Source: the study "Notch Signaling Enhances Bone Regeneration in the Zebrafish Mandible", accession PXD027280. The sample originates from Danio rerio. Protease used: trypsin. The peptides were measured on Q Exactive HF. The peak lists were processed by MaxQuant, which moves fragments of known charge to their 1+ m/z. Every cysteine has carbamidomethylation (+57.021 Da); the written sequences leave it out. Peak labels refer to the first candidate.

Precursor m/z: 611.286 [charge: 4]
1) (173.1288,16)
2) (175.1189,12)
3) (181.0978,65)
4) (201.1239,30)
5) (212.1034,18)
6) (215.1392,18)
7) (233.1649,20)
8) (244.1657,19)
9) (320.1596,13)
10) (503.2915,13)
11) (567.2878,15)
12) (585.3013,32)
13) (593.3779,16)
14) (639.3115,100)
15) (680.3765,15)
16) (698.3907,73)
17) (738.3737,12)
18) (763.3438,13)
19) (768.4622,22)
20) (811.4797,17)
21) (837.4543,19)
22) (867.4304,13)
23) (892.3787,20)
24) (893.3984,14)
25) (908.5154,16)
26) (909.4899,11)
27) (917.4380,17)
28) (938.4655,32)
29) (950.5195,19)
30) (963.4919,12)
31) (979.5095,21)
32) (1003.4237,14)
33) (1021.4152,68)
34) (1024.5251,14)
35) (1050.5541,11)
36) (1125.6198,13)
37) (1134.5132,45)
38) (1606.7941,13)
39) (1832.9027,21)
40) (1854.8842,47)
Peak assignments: [(320.16, "y5²⁺"), (567.29, "y10-NH3²⁺"), (639.31, "y5"), (738.37, "y6"), (867.43, "y7"), (893.40, "b16-H2O²⁺"), (938.47, "y8"), (1854.88, "y15")]
Plausible peptides:
1) DGFGPNPFYHCLVAEVPEEHK | 90%
PTMs: only the fixed ones | Formula: C111H156N28O33S | Calculated mass: 2441.1110 Da | Matched intensity: 25% | Bonds covered: 5 of 20 | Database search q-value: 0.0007 | From protein: Spermidine/spermine N1-acetyltransferase 2 (sat2b, Q6DGU1) | Residues: 43-63 | Taxon: Danio rerio | Measured neutral mass: 2441.115 Da | Stretches of unproven order: D1-N6, P7-V13, P17-K21